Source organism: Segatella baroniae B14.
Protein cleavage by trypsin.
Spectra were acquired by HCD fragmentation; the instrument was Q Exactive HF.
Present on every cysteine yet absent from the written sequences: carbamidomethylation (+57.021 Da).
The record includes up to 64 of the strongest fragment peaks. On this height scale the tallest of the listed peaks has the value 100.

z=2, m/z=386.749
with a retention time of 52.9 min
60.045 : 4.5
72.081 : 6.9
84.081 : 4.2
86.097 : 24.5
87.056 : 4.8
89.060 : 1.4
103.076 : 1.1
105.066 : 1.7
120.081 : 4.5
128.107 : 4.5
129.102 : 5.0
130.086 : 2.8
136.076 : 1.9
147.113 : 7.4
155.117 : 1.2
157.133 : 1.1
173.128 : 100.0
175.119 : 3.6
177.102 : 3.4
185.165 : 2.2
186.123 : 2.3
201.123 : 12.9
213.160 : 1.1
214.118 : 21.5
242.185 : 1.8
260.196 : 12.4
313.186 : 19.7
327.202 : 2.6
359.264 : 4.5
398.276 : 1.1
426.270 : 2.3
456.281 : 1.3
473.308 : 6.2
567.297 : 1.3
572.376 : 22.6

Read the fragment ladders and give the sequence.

The precursor sits at m/z 386.749 with charge 2+, so the neutral mass is 771.483 Da.

The y series goes from the C-terminus, and its starting value is water plus a proton (19.018):
y1 147.113: +128.095 = K
y2 260.196: +113.083 = L/I
y3 359.264: +99.068 = V
y4 473.308: +114.044 = N
y5 572.376: +99.068 = V
Delta mass, final y ion to intact peptide (MH+): 200.11 = a gap that could be L/I + S, or T + V

The steps fix (200.11 Da)VNVLK, where a mass stands for residues that they leave open. L = Leu or Ile.

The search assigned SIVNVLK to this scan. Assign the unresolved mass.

- SI: calculated 200.116, observed 200.11
Calculated mass 771.485 Da; observed 771.483 Da.

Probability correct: 0.99
Assigned peaks:
* 60.045 = a1
* 72.081 = imm(V)
* 84.081 = imm(K-NH3)
* 86.097 = imm(L/I)
* 87.056 = imm(N)
* 129.102 = y1-H2O
* 130.086 = y1-NH3
* 147.113 = y1
* 173.128 = a2
* 185.165 = internal IV-CO
* 186.123 = internal VN-CO
* 201.123 = b2
* 213.160 = internal IV
* 214.118 = internal VN
* 242.185 = y2-H2O
* 260.196 = y2
* 313.186 = internal VNV
* 327.202 = internal IVN
* 359.264 = y3
* 426.270 = internal IVNV
* 456.281 = y4-NH3
* 473.308 = y4
* 572.376 = y5